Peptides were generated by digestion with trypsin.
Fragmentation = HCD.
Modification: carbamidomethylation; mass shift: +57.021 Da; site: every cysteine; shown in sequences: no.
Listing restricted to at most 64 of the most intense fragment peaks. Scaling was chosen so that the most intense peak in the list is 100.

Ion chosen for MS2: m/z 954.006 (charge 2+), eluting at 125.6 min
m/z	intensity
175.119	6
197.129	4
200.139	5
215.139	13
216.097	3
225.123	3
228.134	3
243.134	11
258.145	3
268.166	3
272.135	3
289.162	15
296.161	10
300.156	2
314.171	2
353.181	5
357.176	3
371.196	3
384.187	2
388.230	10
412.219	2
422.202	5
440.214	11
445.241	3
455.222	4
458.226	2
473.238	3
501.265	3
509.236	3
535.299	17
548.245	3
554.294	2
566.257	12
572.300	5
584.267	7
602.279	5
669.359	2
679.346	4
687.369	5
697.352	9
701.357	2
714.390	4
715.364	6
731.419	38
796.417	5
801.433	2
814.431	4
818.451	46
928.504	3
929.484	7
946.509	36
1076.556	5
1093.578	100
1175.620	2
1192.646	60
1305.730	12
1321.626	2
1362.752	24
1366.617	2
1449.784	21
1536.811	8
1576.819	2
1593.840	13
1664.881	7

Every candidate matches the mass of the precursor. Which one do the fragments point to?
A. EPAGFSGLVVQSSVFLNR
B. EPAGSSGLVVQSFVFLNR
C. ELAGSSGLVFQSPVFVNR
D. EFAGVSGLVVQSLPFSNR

C.

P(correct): 99%
Peak identities: 175.12 -> y1 | 197.13 -> int(PV) | 215.14 -> a2 | 216.10 -> int(QS) | 225.12 -> b2-18 | 243.13 -> b2 | 258.15 -> int(SGL) | 272.14 -> y2-17 | 289.16 -> y2 | 296.16 -> b3-18 | 314.17 -> b3 | 353.18 -> b4-18 | 371.20 -> b4 | 388.23 -> y3 | 412.22 -> int(QSPV) | 440.21 -> b5-18 | 458.23 -> b5 | 535.30 -> y4 | 584.27 -> b7-18 | 602.28 -> b7 | 687.37 -> a8 | 697.35 -> b8-18 | 714.39 -> y6-17 | 715.36 -> b8 | 731.42 -> y6 | 796.42 -> b9-18 | 814.43 -> b9 | 818.45 -> y7 | 928.50 -> y8-18 | 929.48 -> y8-17 | 946.51 -> y8 | 1076.56 -> y9-17 | 1093.58 -> y9 | 1175.62 -> y10-17 | 1192.65 -> y10 | 1305.73 -> y11 | 1362.75 -> y12 | 1449.78 -> y13 | 1536.81 -> y14 | 1576.82 -> y15-17 | 1593.84 -> y15 | 1664.88 -> y16